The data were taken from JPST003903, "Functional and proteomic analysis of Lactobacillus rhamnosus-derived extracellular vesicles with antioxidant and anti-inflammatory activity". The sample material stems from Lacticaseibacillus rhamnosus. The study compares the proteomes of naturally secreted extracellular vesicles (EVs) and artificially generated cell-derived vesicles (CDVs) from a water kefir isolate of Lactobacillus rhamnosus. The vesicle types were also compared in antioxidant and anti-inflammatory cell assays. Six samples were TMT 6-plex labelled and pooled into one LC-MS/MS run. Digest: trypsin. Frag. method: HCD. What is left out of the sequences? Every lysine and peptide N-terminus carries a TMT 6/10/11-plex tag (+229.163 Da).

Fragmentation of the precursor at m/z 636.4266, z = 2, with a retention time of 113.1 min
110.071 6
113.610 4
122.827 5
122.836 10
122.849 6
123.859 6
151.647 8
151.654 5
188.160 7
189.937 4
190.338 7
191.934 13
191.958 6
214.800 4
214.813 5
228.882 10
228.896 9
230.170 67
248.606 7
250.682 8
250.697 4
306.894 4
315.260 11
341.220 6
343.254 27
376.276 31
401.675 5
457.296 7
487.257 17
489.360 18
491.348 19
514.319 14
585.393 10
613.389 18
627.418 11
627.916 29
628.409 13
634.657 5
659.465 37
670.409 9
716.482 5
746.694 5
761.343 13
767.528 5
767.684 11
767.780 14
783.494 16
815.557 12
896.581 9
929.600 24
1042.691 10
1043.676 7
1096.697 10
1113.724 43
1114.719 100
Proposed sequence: LNGVGLLK (very high)
Mods: only the fixed ones
Elemental formula: C53[13C]8H108N12[15N]2O14
Mass error: +0.6 ppm
Matched intensity: 45%
Residues the ladder does not order: none
Assigned peaks: tag ion = 230.170 | a1 = 315.260 | b1 = 343.254 | y1 = 376.276 | b2 = 457.296 | y2 = 489.360 | b3 = 514.319 | a4 = 585.393 | b4 = 613.389 | precursor-H2O(2+) = 627.418 | precursor-NH3(2+) = 627.916 | y4 = 659.465 | b5 = 670.409 | b6 = 783.494 | y6 = 815.557 | b7 = 896.581 | y7 = 929.600